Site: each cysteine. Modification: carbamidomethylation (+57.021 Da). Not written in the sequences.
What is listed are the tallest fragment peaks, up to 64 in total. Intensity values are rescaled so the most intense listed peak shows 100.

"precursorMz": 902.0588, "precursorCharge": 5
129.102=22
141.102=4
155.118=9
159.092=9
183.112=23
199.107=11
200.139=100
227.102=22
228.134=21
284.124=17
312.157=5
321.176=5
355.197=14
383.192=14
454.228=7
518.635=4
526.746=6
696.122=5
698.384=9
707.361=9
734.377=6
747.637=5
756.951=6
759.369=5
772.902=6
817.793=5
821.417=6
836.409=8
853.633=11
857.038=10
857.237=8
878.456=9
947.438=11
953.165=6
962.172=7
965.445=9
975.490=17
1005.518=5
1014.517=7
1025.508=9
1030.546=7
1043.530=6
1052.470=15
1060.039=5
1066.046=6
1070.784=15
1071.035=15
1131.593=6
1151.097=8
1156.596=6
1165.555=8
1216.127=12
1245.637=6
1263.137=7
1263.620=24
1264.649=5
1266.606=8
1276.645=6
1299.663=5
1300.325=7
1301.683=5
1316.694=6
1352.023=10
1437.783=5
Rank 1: NLPEGVAMEVTKTQLEQLPEHIKEPIWETLSEEKEESKS
Reliability: probable, 90%
Modified residues: none
Chemical formula: C197H317N49O69S
Precursor mass error: +1.2 ppm
Organism: Homo sapiens
Neutral mass: 4505.258 Da
Ion assignments: 200.139 -> a(2), 228.134 -> b(2), 284.124 -> internal PEG, 1052.470 -> y(9), 383.192 -> internal PEGV, 355.197 -> internal KEP, 947.438 -> y(8)-H2O, 965.445 -> y(8), 159.092 -> immonium W, 707.361 -> y(6), 1266.606 -> y(11), 1165.555 -> y(10), 836.409 -> y(7), 454.228 -> b(4), 1263.137 -> y(21)++, 526.746 -> y(9)++, 1299.663 -> y(33)+++, 321.176 -> y(3)

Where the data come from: The sample was taken from Homo sapiens. Fragmentation type: HCD.